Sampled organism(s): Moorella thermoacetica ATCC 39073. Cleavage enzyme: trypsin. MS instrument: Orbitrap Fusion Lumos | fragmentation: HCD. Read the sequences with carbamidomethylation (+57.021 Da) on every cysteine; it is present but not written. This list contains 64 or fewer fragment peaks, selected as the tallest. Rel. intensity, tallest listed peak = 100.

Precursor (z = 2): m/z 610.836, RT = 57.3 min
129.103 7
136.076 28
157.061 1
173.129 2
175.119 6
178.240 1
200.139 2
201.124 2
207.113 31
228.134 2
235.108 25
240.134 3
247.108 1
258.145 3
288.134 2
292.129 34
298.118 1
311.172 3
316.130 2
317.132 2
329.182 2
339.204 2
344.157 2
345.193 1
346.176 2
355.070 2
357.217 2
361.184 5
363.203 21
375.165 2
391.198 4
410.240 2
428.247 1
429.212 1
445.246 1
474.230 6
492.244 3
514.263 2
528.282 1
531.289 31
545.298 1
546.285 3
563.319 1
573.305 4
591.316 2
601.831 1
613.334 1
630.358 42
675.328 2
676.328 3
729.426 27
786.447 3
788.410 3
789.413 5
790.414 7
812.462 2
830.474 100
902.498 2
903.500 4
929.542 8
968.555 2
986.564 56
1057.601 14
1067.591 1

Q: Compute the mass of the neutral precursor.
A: The value is 1219.657 Da, the product of (m/z − 1.00728) and 2.

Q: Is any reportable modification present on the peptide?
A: Negative.

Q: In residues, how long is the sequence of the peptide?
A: 12 residues long.

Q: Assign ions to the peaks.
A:
136.08  imm(Y)
173.13  internal VT-CO
175.12  y1
201.12  internal VT
207.11  a2
228.13  internal AGV
235.11  b2
240.13  internal GVT-H2O
258.15  internal GVT
292.13  b3
329.18  internal AGVT
344.16  y3-NH3
361.18  y3
363.20  a4
391.20  b4
492.24  b5
514.26  y5-NH3
531.29  y5
563.32  a6
573.31  b6-H2O
591.32  b6
601.83  precursor-H2O(2+)
613.33  y6-NH3
630.36  y6
729.43  y7
812.46  y8-H2O
830.47  y8
929.54  y9
968.56  y10-H2O
986.56  y10
1057.60  y11

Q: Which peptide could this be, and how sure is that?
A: YAGVTVVGLGER
ID confidence: 99%

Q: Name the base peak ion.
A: m/z 830.474 is identified as y8, representing the last 8 residues (TVVGLGER), charge 1+.

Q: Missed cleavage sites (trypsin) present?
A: Zero.

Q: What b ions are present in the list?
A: b2, b3, b4, b5 and b6.

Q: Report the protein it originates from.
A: Pyruvate carboxyltransferase (Moth_1938, Q2RH53), residues 216 to 227 (not unique: other genes encoding it, 2).